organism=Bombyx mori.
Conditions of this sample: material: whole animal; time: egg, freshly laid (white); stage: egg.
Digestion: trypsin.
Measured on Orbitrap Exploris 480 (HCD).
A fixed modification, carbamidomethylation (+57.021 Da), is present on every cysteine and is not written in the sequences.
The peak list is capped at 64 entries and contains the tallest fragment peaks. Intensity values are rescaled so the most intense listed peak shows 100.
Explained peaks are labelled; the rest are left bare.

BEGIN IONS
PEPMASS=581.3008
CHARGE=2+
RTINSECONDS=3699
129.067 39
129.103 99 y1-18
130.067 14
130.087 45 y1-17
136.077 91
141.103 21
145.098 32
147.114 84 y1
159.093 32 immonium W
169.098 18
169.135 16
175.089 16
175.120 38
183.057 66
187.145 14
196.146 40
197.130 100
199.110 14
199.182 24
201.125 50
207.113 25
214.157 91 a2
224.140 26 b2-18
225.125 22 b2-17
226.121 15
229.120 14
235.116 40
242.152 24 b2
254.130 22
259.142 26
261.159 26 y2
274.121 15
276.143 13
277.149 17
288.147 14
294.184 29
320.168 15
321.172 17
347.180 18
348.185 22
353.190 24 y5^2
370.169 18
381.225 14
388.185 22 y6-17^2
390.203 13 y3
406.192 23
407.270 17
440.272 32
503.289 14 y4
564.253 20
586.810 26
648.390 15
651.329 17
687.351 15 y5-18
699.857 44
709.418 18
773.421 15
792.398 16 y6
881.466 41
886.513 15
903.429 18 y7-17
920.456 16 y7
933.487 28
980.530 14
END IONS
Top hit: QIQSW[Oxidation]IENK (moderate)
Measured neutral mass: 1160.587 Da